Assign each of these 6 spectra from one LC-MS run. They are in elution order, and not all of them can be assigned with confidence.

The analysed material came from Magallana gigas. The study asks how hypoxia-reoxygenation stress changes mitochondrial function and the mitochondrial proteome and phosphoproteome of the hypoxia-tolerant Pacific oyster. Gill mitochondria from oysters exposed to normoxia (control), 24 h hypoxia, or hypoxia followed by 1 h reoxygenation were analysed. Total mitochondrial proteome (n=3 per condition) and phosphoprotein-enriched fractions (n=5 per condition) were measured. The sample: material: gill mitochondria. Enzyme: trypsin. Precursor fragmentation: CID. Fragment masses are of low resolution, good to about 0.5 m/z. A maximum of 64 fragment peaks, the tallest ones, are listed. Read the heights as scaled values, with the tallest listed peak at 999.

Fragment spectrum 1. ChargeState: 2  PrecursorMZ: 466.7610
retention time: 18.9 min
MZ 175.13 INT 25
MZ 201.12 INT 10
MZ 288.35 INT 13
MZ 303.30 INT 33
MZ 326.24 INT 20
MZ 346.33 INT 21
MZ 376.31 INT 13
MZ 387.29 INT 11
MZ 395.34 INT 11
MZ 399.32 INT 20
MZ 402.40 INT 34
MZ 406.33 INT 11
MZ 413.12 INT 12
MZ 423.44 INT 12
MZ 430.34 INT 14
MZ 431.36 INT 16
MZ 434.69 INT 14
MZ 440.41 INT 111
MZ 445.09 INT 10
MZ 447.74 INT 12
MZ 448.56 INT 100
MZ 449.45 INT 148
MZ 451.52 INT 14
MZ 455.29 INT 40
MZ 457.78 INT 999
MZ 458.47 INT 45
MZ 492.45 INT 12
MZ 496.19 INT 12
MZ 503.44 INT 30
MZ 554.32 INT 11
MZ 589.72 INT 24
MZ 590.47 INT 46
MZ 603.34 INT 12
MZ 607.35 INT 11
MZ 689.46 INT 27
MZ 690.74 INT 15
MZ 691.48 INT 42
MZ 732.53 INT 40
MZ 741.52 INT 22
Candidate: QLTSTNIR
Confidence: good, 95%
Other candidates: none in contention
Modifications: none
Precursor neutral mass: 931.507 Da
Matched peaks: {"parent-H2O²⁺": 457.78, "y5": 590.47, "y6": 691.48, "y3": 402.40, "y1": 175.13, "b7-NH3": 741.52, "y6²⁺": 346.33, "b3-NH3": 326.24}

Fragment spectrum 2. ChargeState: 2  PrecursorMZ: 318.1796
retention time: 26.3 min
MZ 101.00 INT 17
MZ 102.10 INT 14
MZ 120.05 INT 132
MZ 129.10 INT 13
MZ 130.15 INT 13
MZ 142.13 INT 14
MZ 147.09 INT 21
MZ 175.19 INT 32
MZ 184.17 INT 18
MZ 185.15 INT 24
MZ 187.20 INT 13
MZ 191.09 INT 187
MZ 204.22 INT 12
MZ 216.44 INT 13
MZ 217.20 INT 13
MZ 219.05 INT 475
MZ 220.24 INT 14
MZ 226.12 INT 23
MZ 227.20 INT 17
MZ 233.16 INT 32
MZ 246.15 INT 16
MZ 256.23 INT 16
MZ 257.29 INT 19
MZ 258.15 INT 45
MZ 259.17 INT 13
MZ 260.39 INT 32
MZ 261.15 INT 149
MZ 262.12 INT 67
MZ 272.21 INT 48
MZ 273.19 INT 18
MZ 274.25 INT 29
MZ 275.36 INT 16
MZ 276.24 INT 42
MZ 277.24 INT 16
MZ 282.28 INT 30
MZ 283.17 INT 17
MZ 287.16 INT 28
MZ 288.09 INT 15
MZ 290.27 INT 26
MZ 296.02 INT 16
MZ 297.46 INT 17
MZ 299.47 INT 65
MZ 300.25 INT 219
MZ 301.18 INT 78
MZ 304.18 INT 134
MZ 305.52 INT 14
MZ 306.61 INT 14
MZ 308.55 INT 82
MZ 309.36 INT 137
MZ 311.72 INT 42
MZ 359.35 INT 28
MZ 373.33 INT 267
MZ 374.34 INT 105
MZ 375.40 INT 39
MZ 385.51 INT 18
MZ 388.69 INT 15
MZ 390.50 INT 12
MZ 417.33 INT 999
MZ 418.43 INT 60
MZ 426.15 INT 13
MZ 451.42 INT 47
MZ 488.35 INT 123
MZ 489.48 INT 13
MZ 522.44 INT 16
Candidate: unidentified
Precursor neutral mass: 634.345 Da

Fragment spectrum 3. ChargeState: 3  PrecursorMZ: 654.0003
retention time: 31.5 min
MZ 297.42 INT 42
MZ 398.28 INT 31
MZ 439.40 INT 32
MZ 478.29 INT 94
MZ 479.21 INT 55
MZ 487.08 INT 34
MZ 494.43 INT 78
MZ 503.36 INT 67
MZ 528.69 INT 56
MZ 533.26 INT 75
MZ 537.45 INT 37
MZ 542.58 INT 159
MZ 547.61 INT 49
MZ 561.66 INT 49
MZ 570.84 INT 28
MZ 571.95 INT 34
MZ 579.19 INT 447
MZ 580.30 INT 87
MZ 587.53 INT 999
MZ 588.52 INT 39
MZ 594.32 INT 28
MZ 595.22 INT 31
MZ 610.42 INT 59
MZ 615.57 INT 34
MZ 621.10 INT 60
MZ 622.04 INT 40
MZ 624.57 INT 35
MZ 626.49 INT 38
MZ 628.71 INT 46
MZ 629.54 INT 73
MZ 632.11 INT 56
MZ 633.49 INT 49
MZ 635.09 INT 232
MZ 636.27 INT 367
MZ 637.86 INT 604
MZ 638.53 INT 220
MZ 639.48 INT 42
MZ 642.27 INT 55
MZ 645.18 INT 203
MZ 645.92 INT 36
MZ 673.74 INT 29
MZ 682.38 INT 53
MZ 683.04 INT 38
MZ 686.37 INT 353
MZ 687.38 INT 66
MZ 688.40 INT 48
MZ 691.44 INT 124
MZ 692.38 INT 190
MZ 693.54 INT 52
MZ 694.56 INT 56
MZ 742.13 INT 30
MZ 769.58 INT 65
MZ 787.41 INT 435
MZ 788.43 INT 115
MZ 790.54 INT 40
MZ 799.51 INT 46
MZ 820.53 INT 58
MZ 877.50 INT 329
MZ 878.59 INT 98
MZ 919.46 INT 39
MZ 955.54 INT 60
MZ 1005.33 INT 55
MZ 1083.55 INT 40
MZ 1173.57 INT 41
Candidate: no peptide assigned
Precursor neutral mass: 1958.979 Da

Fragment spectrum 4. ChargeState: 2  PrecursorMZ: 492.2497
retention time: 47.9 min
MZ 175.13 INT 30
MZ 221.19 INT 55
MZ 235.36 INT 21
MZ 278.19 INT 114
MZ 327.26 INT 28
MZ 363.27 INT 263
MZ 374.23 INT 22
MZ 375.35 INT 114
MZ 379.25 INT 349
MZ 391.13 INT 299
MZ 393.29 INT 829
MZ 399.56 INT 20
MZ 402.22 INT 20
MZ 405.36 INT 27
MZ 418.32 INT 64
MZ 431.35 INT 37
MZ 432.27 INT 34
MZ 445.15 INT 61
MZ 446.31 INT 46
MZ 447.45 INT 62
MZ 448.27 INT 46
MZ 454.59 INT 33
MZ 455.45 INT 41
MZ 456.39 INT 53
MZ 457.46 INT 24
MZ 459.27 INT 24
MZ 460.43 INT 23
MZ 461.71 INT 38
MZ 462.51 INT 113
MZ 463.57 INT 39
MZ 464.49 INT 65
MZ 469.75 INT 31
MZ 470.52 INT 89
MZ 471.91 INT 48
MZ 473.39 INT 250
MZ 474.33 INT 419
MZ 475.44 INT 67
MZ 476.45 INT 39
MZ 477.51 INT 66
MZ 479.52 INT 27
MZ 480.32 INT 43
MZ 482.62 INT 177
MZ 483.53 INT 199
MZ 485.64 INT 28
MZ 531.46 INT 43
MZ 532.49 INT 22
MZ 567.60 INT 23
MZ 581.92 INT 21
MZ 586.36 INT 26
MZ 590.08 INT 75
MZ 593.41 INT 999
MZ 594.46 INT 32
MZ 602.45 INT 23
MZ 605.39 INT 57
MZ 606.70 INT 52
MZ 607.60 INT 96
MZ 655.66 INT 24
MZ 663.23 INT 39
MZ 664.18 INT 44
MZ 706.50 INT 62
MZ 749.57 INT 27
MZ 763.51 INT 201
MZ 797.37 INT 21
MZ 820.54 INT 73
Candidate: not identified
Precursor neutral mass: 982.485 Da

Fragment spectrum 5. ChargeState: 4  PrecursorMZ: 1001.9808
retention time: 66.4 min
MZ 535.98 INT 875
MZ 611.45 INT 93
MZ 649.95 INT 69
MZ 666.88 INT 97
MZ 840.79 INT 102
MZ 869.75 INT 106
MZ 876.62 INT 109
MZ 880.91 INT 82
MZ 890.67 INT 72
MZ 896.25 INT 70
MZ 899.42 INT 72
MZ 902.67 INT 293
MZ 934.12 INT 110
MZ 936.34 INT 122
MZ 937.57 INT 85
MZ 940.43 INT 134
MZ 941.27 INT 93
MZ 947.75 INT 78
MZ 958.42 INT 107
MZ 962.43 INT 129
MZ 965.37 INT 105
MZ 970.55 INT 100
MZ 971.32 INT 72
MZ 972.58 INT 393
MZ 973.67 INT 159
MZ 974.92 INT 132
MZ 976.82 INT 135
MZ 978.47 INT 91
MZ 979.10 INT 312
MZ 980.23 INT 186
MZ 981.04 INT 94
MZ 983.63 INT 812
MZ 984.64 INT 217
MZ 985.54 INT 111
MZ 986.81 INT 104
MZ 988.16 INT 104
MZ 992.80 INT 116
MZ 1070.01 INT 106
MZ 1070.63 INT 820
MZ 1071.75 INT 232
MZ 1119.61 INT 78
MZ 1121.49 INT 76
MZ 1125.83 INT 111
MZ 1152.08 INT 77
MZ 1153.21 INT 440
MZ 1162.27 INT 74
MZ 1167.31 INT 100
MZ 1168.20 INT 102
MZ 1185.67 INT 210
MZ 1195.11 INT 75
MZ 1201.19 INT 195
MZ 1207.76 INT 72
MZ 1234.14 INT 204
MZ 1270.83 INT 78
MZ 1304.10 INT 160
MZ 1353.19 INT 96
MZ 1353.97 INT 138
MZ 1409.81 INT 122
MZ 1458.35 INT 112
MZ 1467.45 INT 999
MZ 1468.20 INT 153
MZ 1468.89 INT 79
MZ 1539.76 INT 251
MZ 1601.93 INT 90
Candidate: unknown
Precursor neutral mass: 4003.894 Da

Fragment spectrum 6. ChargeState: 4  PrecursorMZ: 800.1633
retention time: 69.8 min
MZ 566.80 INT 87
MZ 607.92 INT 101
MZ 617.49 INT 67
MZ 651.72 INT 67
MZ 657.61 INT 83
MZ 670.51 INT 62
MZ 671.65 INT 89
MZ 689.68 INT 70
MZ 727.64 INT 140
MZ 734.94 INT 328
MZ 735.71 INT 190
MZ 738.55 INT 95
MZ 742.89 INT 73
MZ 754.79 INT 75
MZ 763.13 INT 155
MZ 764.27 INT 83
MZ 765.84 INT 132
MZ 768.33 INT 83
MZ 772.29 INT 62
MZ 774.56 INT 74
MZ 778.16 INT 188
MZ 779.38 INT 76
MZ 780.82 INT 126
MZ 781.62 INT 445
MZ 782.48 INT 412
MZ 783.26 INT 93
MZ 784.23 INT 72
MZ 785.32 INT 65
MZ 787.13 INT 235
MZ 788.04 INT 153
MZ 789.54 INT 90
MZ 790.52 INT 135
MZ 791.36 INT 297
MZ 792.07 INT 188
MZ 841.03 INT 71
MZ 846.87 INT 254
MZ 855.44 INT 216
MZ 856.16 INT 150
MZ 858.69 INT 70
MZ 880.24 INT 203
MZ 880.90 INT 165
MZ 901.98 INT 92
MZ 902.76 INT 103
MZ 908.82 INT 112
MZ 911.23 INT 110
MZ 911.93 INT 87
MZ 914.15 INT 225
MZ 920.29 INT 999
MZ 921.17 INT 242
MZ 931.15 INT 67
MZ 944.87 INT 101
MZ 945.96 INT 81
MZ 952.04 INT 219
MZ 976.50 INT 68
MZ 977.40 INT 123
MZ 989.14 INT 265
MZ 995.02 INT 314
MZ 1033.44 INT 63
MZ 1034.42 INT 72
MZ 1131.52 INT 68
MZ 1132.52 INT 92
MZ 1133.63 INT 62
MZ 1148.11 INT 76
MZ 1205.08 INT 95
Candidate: no reliable match
Precursor neutral mass: 3196.624 Da